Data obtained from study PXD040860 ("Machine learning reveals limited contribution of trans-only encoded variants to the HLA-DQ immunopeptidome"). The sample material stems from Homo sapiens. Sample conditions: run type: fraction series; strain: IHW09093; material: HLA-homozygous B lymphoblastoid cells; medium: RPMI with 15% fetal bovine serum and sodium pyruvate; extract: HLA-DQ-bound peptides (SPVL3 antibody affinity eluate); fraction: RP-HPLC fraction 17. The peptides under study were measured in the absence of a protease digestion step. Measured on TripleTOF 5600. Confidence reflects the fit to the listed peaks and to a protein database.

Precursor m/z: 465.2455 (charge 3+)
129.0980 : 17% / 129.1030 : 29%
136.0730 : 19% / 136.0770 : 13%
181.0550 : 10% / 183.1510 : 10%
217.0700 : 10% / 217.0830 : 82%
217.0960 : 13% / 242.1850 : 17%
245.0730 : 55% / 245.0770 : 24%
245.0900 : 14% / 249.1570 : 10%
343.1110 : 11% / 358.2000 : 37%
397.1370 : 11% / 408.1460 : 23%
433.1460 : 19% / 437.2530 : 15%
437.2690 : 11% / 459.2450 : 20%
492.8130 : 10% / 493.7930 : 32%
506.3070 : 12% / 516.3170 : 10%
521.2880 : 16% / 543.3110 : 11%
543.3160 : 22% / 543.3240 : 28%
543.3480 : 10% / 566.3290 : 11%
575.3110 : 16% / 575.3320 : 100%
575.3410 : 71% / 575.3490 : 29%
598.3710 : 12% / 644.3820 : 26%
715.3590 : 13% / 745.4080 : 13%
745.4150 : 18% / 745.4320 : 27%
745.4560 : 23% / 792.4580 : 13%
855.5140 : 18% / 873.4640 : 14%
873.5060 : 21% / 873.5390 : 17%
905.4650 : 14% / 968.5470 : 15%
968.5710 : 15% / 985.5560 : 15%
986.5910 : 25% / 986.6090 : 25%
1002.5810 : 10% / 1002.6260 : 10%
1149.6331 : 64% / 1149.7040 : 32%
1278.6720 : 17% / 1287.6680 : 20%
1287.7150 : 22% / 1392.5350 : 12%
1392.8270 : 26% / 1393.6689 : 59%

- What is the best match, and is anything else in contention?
  DEYLKTTGKPIE 0.99

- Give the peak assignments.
  m/z 136.0770: Y immonium
m/z 217.0830: a2
m/z 245.0770: b2
m/z 358.2000: y3
m/z 408.1460: b3
m/z 437.2530: y8(2+)
m/z 459.2450: p-H2O(3+)
m/z 493.7930: y9(2+)
m/z 543.3160: y5
m/z 566.3290: y10-H2O(2+)
m/z 575.3320: y10(2+)
m/z 644.3820: y6
m/z 745.4080: y7
m/z 855.5140: y8-H2O
m/z 873.5060: y8
m/z 968.5710: y9-H2O
m/z 986.5910: y9
m/z 1149.6331: y10
m/z 1278.6720: y11

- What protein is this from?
  Annexin A6 (ANXA6, P08133), residues 216 to 227.